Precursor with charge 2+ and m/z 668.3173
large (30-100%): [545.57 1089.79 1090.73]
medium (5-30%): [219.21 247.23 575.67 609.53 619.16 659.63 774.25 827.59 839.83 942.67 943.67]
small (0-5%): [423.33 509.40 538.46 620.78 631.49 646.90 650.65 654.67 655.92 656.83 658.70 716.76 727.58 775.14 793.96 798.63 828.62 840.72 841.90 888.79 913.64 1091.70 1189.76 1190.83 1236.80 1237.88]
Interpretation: VFFDW[+31.9898]ADYLK
Conf.: 90%
Modified residues: dioxidation on W5
Precursor error: +1.3 ppm
Share of listed intensity explained: 85%
Bond coverage: 8 of 9
Neutral mass: 1334.620 Da
Order not fixed by the main ion series: Y8-L9
Annotation:
mz,ion
219.21,a2+
247.23,b2+
423.33,y3+
509.40,b4+
538.46,y4+
545.57,y8++
609.53,y5+
619.16,y9++
659.63,precursor-H2O++
727.58,b5+
798.63,b6+
827.59,y6+
828.62,y6+ 13C
913.64,b7+
942.67,y7+
943.67,y7+ 13C
1089.79,y8+
1090.73,y8+ 13C
1189.76,b9+
1190.83,b9+ 13C
1236.80,y9+
1237.88,y9+ 13C

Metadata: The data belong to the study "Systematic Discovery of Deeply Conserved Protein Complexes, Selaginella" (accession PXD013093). Species: Selaginella moellendorffii. Sample details: run type: fraction series; material: green tissue; extract: native protein extract, size exclusion chromatography; fraction: SEC fraction 26. Cleaved with trypsin. Analysis was carried out on Orbitrap Fusion Lumos. MS2 resolution: low (0.5 m/z tolerance).